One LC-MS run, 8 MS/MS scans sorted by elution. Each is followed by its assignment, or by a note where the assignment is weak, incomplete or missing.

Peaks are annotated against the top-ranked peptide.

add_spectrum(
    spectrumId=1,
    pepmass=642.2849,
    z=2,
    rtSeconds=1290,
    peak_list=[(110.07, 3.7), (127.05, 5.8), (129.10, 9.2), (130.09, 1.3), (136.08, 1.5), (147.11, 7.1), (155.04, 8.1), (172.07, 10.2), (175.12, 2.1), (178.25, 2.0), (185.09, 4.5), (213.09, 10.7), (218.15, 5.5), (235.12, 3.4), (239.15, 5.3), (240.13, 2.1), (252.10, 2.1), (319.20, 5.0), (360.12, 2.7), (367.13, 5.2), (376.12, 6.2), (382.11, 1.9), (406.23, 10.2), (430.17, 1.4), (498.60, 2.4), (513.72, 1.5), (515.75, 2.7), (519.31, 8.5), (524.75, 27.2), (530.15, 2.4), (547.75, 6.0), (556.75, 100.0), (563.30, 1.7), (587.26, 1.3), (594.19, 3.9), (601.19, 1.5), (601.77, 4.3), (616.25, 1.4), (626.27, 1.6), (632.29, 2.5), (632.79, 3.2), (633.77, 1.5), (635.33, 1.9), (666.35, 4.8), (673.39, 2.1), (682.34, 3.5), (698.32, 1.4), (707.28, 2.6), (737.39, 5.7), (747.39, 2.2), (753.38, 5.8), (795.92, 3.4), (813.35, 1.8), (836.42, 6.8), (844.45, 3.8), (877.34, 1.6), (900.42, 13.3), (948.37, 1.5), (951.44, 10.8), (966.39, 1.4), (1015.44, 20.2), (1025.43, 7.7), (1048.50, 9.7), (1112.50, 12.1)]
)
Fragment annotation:
y1	147.11
y2	218.15
y3	319.20
y4	406.23
y5	519.31
y6	666.35
y7	737.39
y8	900.42
y9	1015.44
y10	1112.50
y10²⁺	556.75
b2	172.07
y1-H2O	129.10
y1-NH3	130.09
y7-CH4SO	673.39
y8-CH4SO	836.42
y9-CH4SO	951.44
y10-CH4SO	1048.50
y10-CH4SO²⁺	524.75
y10-H2O²⁺	547.75
b2-NH3	155.04
b3-NH3	252.10
b4-NH3	367.13
b5-NH3	530.15
b6-NH3	601.19
parent-NH3²⁺	633.77
internal PD-CO	185.09
internal PD	213.09
internal PDM[Dioxidation]	376.12
internal M[Dioxidation]AM[Oxidation]	382.11
internal PDM[Dioxidation]AM[Oxidation]	594.19
internal PDM[Dioxidation]AM[Oxidation]L	707.28
Candidate: GNPDM[Dioxidation]AM[Oxidation]LSTAK
ID confidence: 0.90
Molecular formula: C50H86N14O21S2
Cleavages seen: 10 of 11

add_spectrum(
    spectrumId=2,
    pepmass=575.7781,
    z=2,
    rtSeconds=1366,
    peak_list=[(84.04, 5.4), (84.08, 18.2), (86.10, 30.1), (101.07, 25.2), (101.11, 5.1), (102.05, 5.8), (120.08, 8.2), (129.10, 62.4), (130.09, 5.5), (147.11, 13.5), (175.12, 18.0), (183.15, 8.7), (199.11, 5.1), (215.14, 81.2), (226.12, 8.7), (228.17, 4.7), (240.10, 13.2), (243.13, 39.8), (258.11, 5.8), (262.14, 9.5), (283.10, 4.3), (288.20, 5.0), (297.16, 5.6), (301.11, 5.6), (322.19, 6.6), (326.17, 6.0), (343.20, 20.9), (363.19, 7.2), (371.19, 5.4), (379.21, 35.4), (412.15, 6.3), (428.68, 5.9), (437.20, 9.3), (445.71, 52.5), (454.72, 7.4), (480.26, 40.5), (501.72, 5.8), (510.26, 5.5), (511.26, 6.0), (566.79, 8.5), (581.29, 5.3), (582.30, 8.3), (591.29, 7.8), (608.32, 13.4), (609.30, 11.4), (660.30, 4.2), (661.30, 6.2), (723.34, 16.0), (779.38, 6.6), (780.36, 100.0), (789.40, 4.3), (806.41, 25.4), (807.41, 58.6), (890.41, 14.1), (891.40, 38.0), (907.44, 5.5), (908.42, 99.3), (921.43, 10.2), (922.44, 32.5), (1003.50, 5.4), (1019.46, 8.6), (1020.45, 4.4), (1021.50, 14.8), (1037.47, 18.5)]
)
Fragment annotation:
y1	175.12
y2	322.19
y3	379.21
y4	480.26
y5	608.32
y6	723.34
y7	780.36
y8	908.42
y8²⁺	454.72
y9	1037.47
b2	243.13
b3	371.19
y5-NH3	591.29
y8-H2O	890.41
y8-NH3	891.40
y8-H2O²⁺	445.71
y9-H2O	1019.46
y9-NH3	1020.45
a2	215.14
a3	343.20
internal EQ-H2O	240.10
internal EQ	258.11
internal QGN[Deamidated]	301.11
immonium E-H2O	84.04
immonium L/I	86.10
immonium Q	101.07
immonium E	102.05
immonium F	120.08
Candidate: LEQGN[Deamidated]QTGFR
ID confidence: 0.95
Runners-up: LEQGNQ[Deamidated]TGFR - 0.05
The peaks do not settle the modification site.
Molecular formula: C48H75N15O18
Cleavages seen: 9 of 9

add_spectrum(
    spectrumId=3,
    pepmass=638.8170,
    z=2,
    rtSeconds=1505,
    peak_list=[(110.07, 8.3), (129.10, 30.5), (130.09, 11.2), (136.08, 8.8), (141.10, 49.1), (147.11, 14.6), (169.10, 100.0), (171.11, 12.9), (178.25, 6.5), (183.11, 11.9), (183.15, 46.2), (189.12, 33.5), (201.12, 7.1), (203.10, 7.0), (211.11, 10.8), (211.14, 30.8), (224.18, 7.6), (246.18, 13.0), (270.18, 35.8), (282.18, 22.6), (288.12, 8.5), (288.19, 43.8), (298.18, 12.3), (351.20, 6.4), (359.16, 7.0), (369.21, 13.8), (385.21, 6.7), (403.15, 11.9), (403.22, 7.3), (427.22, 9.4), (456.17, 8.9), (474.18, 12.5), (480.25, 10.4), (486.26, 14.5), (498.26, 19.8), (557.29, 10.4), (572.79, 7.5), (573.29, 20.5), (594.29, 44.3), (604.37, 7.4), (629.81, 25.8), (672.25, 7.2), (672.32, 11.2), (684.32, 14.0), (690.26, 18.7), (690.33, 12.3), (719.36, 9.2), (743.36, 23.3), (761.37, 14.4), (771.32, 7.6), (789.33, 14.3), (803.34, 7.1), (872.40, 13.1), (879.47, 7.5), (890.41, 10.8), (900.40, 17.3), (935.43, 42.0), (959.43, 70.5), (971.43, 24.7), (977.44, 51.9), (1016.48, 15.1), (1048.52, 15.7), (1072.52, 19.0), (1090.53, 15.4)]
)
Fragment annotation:
y1	147.11
y2	246.18
b2	169.10
b3	282.18
b4	369.21
b5	498.26
y1-H2O	129.10
y1-NH3	130.09
b4-H2O	351.20
b5-H2O	480.25
a2	141.10
internal DAT	288.12
internal PIS	298.18
internal DATD	403.15
internal PISE	427.22
Candidate: APISEEDATDVK as its M+2 isotope
ID confidence: 0.90
Molecular formula: C53H87N13O23
Cleavages seen: 6 of 11
Species: Prevotella intermedia

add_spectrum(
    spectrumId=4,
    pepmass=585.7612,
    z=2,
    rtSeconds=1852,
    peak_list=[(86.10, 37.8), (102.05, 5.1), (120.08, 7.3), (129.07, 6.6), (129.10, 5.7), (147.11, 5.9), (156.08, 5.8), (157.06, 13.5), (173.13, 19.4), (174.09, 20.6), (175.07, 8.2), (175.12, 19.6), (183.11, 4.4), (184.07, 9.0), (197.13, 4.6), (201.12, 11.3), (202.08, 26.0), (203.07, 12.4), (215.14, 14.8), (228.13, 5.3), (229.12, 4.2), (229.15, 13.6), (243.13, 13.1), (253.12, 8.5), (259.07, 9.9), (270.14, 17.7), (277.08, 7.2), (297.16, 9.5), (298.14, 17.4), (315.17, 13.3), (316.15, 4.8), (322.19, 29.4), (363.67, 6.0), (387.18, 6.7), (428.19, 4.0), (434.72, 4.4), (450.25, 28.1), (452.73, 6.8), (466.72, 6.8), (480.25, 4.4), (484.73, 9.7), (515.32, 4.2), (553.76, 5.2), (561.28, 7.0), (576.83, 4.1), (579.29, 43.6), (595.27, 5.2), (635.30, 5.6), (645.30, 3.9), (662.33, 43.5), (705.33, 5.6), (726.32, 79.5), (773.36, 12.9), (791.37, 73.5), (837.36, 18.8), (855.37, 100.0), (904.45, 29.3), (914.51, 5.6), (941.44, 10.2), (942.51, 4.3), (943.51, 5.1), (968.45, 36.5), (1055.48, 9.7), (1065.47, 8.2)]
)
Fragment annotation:
y1	175.12
y2	322.19
y3	450.25
y4	579.29
y5	726.32
y5²⁺	363.67
y6	855.37
y6²⁺	428.19
y7	968.45
y7²⁺	484.73
y8	1055.48
b2	202.08
b3	315.17
y4-H2O	561.28
y5-CH4SO	662.33
y6-CH4SO	791.37
y6-H2O	837.36
y7-CH4SO	904.45
y7-CH4SO²⁺	452.73
b2-H2O	184.07
b3-H2O	297.16
b3-NH3	298.14
a2	174.09
internal SL-CO	173.13
internal SL-H2O	183.11
internal SL	201.12
internal LE-CO	215.14
internal LE	243.13
internal EM[Oxidation]-H2O	259.07
internal EM[Oxidation]	277.08
immonium L/I	86.10
immonium E	102.05
immonium F	120.08
Candidate: NSLEM[Oxidation]EQFR as its M+1 isotope
ID confidence: 0.65
Runners-up: N[Deamidated]SLEM[Oxidation]EQFR - 0.25
A deamidated peptide is hard to tell from a heavier isotope of the unmodified one.

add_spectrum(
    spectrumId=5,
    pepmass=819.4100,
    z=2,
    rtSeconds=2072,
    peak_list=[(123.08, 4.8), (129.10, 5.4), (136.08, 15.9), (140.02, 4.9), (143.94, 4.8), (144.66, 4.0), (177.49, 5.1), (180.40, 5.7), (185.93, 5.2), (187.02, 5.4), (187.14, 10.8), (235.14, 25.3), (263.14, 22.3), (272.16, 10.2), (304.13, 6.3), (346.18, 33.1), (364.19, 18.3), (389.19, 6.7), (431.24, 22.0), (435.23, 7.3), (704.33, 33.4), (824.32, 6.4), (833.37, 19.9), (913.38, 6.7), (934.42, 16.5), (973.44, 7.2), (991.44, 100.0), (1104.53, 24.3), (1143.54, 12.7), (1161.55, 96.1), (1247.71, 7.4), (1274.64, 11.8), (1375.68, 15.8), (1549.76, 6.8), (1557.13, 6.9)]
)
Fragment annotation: -
Candidate: no peptide assigned

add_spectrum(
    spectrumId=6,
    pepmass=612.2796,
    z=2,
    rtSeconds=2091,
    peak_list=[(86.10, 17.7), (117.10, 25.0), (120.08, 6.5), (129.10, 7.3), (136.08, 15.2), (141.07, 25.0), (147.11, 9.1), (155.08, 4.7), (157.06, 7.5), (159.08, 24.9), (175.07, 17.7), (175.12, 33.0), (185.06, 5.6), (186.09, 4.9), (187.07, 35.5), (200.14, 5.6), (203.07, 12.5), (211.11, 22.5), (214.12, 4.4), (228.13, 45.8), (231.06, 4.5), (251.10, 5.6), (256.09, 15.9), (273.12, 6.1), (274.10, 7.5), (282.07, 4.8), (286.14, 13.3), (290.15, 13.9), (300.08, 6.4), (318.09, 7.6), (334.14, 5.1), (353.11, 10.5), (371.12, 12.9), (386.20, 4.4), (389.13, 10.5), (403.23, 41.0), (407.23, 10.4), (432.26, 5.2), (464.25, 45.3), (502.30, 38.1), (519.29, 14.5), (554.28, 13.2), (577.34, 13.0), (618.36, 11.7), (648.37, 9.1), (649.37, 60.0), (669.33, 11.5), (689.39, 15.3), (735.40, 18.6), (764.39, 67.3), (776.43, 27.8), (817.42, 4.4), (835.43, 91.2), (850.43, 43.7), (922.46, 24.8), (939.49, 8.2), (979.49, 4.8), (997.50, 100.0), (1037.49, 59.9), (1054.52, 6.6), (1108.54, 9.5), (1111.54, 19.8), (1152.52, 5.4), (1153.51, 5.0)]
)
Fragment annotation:
y1	175.12
y2	290.15
y3	403.23
y4	502.30
y5	649.37
y6	764.39
y7	835.43
y8	922.46
y9	1037.49
y10	1152.52
b2	187.07
b4	389.13
y2-NH3	273.12
y3-NH3	386.20
y7-H2O	817.42
b4-H2O	371.12
a2	159.08
a3	274.10
internal N[Deamidated]S-CO	175.07
internal N[Deamidated]S-H2O	185.06
internal N[Deamidated]S	203.07
internal DN[Deamidated]	231.06
internal DN[Deamidated]S-H2O	300.08
internal DN[Deamidated]S	318.09
internal ADF	334.14
immonium L/I	86.10
immonium F	120.08
Candidate: ADN[Deamidated]SADFVIDR
ID confidence: 0.99
Molecular formula: C51H78N14O21
Cleavages seen: 10 of 10

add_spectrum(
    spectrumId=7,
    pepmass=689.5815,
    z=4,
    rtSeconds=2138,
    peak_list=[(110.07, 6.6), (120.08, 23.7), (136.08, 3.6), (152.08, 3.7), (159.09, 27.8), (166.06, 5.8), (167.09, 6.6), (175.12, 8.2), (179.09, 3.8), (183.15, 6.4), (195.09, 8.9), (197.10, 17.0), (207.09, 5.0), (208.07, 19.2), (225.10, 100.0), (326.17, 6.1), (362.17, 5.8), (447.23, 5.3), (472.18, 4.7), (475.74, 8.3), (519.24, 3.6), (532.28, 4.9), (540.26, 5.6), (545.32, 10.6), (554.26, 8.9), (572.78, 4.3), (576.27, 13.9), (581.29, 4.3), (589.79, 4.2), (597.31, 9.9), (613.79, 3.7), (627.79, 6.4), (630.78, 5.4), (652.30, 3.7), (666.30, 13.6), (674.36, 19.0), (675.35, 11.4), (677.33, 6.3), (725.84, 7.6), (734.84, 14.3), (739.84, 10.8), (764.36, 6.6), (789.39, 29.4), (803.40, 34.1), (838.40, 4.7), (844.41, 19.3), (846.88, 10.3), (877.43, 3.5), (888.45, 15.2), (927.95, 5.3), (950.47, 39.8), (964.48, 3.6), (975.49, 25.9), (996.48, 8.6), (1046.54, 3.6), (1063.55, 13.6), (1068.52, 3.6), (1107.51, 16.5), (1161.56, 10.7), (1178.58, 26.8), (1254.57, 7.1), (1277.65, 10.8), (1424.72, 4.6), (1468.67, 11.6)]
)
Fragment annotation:
y1	175.12
y4	545.32
y5	674.36
y6	803.40
y7	950.47
y7²⁺	475.74
y8	1063.55
y8²⁺	532.28
y9	1178.58
y9²⁺	589.79
y10	1277.65
y11	1424.72
y15²⁺	877.43
y16²⁺	927.95
y17²⁺	996.48
y22³⁺	844.41
b2	225.10
b7	764.36
b12²⁺	630.78
b13²⁺	666.30
b14²⁺	739.84
b16²⁺	846.88
y9-NH3	1161.56
b2-H2O	207.09
a2	197.10
internal PLD	326.17
internal FVD	362.17
internal LFEE	519.24
internal PLDAE[Methyl]	540.26
internal PLDAE[Methyl]H	677.33
immonium H	110.07
immonium F	120.08
Candidate: SHPLDAE[Methyl]HTSNGAFVDLFEENQKR
ID confidence: 0.65
Runners-up: SHPLD[Methyl]AEHTSNGAFVDLFEENQKR - 0.20
The peaks do not settle the modification site.

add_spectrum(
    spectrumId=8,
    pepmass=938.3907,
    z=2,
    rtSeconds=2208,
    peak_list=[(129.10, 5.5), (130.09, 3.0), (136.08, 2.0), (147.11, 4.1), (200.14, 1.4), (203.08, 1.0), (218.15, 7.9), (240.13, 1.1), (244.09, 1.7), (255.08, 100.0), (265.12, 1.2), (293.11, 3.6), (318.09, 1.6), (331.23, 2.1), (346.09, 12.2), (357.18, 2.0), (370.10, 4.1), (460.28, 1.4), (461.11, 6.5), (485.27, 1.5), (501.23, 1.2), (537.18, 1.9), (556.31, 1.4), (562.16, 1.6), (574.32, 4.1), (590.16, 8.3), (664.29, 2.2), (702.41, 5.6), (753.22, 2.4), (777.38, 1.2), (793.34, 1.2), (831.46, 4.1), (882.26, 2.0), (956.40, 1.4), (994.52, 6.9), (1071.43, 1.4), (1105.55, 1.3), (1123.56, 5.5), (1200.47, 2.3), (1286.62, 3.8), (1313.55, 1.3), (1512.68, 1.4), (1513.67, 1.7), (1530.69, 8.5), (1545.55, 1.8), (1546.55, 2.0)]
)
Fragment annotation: -
Candidate: not identified

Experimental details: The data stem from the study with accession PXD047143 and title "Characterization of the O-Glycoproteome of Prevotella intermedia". Taxonomy: Prevotella intermedia ATCC 25611 = DSM 20706. Conditions of this sample: strain: ATCC 25611. The digest was prepared with trypsin. Mass spectrometer: Orbitrap Fusion Lumos.